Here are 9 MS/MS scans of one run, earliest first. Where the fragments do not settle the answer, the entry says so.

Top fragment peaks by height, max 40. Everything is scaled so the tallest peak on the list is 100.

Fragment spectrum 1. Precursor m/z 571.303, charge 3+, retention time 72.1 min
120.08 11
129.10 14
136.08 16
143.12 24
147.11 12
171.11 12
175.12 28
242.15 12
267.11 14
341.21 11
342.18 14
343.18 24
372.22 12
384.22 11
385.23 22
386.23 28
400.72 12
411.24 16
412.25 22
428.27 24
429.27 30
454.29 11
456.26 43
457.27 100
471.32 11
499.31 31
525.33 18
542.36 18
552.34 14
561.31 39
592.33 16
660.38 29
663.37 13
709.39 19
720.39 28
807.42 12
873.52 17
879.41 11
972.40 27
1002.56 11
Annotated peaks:
m/z 561.31: b5
m/z 660.38: b6
m/z 720.39: y8
m/z 592.33: y6
m/z 129.10: y1-H2O
m/z 663.37: y7
m/z 807.42: y9
m/z 400.72: b8-H2O++
m/z 372.22: b7-H2O++
m/z 147.11: y1
Plausible peptides:
- (cam)-HPVVAVTGSSGAGTSTVK | 30%
- H(cam)PVVAVTGSSGAGTSTVK | 5%
- anything else | 65%
Same sequence; the site is what is uncertain.

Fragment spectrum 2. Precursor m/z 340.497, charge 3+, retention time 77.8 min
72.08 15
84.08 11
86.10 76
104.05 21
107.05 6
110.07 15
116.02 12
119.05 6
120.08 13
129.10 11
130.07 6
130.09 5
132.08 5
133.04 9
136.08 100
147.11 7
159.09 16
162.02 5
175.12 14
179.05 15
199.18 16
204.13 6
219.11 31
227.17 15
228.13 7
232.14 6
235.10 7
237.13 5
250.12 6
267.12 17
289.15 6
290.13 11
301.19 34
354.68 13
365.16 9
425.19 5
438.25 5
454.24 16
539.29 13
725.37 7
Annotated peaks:
m/z 136.08: immonium Y
m/z 301.19: y3
m/z 104.05: immonium M
m/z 267.12: a2
m/z 159.09: immonium W
m/z 110.07: immonium H
m/z 354.68: y6-NH3++
m/z 539.29: y5
m/z 84.08: immonium K-NH3
m/z 129.10: y1-H2O
m/z 147.11: y1
m/z 725.37: y6
m/z 204.13: y2
m/z 425.19: WTH internal
m/z 438.25: y4
m/z 130.09: y1-NH3
Plausible peptides:
- YMWTHPGK | 99%
Formula: C48H66N12O11S | Calculated mass: 1018.4695 Da | Share of listed intensity explained: 47% | Backbone bonds with an ion: 6 of 7 | Cleavage: one end was not made by the enzyme

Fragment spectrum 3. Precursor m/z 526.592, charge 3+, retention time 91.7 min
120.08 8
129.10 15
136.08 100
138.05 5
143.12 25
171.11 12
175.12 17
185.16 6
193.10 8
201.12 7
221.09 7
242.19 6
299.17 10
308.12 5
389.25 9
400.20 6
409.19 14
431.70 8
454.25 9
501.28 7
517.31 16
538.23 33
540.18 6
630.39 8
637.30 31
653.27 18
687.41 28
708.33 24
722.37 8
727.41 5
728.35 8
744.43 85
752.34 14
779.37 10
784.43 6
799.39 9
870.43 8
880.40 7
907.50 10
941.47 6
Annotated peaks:
m/z 538.23: y4
m/z 637.30: y5
m/z 143.12: a2
m/z 708.33: y6
m/z 175.12: y1
m/z 409.19: y3
m/z 171.11: b2
m/z 779.37: y7
m/z 799.39: b8
m/z 870.43: b9
m/z 728.35: b7
m/z 400.20: b8++
m/z 941.47: b10
Plausible peptides:
- GLKNEADAAAVEAM(diox)R | 85%
- anything else | 15%
Formula: C63H108N20O25S | Calculated mass: 1576.7515 Da | Share of listed intensity explained: 32% | Backbone bonds with an ion: 8 of 14

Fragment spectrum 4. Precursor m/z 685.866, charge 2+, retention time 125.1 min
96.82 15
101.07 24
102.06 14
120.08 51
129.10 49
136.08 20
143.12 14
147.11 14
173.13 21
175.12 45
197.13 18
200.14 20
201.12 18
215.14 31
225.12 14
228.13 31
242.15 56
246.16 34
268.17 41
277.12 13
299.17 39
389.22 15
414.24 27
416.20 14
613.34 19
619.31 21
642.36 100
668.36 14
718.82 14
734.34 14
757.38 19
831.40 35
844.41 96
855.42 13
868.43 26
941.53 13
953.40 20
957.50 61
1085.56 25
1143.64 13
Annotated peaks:
m/z 120.08: immonium F
m/z 175.12: y1
m/z 868.43: y8
m/z 389.22: b4
m/z 143.12: a2
Plausible peptides:
- IGFAIGHADVVDR via the M+1 peak | 40%
- anything else | 60%

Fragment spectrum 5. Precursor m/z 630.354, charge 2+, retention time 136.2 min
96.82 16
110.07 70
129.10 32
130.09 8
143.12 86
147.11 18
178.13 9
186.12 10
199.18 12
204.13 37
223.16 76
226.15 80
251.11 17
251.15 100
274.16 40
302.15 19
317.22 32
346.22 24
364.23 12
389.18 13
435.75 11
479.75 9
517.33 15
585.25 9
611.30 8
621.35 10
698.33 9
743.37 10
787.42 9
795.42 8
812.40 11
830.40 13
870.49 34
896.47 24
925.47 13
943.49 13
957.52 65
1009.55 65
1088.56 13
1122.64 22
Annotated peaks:
m/z 251.15: b2
m/z 223.16: a2
m/z 110.07: immonium H
m/z 1009.55: y9
m/z 204.13: y2
m/z 317.22: y3
m/z 129.10: y1-H2O
m/z 896.47: y8
m/z 346.22: b3-H2O
m/z 1122.64: y10
m/z 147.11: y1
m/z 517.33: y5
m/z 943.49: b8
m/z 830.40: b7
m/z 925.47: b8-H2O
m/z 364.23: b3
m/z 812.40: b7-H2O
m/z 186.12: y2-H2O
m/z 621.35: parent-H2O++
m/z 743.37: b6
m/z 130.09: y1-NH3
m/z 795.42: y7
Plausible peptides:
- HLLTYDSILGK | 99%
Formula: C58H94N14O17 | Calculated mass: 1258.6921 Da | Share of listed intensity explained: 58% | Backbone bonds with an ion: 9 of 10 | Cleavage: one end was not made by the enzyme

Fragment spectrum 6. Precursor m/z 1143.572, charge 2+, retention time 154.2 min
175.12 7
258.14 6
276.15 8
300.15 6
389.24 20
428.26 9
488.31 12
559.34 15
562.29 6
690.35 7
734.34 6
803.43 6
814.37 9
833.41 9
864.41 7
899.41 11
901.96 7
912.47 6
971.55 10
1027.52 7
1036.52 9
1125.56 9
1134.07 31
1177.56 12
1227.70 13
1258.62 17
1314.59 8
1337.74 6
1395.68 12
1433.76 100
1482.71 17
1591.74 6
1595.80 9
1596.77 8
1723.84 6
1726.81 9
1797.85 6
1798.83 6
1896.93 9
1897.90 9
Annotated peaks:
m/z 1134.07: parent-H2O++
m/z 389.24: y3
m/z 1482.71: y14
m/z 1258.62: y12
m/z 559.34: y5
m/z 488.31: y4
m/z 1395.68: y13
m/z 899.41: b17++
m/z 971.55: y9
m/z 814.37: b15++
m/z 1726.81: b16
m/z 1595.80: y15
m/z 1896.93: b18
m/z 276.15: y2
m/z 1314.59: b12
m/z 1027.52: b9
m/z 690.35: b6
m/z 1797.85: b17
m/z 258.14: y2-H2O
m/z 803.43: b7
m/z 1723.84: y16
m/z 300.15: b3
m/z 562.29: b5
Plausible peptides:
- EGIYVQLSHN(deam)GDGQQVAVLEK via the M+1 peak | 90%
Formula: C99H157N27O35 | Calculated mass: 2284.1335 Da | Share of listed intensity explained: 52% | Backbone bonds with an ion: 12 of 20

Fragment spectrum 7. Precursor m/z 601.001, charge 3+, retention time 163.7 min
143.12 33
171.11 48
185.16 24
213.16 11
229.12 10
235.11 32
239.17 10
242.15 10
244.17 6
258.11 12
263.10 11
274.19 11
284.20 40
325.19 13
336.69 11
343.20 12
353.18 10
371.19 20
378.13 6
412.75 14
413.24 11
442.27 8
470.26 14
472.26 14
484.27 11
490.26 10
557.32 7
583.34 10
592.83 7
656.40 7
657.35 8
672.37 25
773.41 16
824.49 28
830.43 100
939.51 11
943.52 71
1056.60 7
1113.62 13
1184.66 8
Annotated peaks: -
Plausible peptides: no reliable match

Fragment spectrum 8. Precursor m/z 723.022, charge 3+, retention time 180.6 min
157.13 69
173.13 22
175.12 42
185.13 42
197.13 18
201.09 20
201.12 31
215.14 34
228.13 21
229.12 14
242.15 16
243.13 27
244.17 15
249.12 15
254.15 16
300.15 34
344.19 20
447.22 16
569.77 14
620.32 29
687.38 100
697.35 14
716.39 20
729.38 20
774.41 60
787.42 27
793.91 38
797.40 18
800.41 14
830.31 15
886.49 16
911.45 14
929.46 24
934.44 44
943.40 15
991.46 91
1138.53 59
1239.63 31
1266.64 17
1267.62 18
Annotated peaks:
m/z 687.38: y6
m/z 991.46: y9
m/z 157.13: AL-CO internal
m/z 774.41: y7
m/z 1138.53: y10
m/z 934.44: y8
m/z 175.12: y1
m/z 185.13: AL internal
m/z 300.15: AEV internal
m/z 201.12: TV internal
m/z 929.46: b10
m/z 173.13: TV-CO internal
m/z 729.38: b8
m/z 201.09: AE internal
m/z 344.19: y6++
m/z 447.22: AEVF internal
m/z 569.77: y10++
m/z 229.12: EV internal
m/z 800.41: b9
Plausible peptides:
- AGESTVALAEVFGC(cam)SPNTVTR via the M+1 peak | 99%
Formula: C91H148N26O33S | Calculated mass: 2165.0423 Da | Share of listed intensity explained: 63% | Backbone bonds with an ion: 9 of 20

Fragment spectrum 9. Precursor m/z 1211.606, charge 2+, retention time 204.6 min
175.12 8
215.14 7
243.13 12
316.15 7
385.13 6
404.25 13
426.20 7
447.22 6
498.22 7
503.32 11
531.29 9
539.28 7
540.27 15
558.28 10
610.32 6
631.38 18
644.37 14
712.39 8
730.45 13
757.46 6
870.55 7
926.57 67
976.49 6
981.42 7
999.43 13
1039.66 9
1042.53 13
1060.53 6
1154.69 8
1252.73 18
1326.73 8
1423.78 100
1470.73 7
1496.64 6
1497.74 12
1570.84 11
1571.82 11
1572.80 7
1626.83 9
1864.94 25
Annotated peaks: -
Plausible peptides: unknown

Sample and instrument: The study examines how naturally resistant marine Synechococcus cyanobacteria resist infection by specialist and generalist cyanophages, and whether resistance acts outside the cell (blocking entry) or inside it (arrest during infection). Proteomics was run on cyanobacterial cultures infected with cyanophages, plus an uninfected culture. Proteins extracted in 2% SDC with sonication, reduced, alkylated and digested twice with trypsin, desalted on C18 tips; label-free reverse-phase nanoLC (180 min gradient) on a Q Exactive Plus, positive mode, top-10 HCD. Conditions of this sample: organism: Synechococcus; treatment: cyanophage infection. Protein cleavage by trypsin. Fragmentation technique: HCD.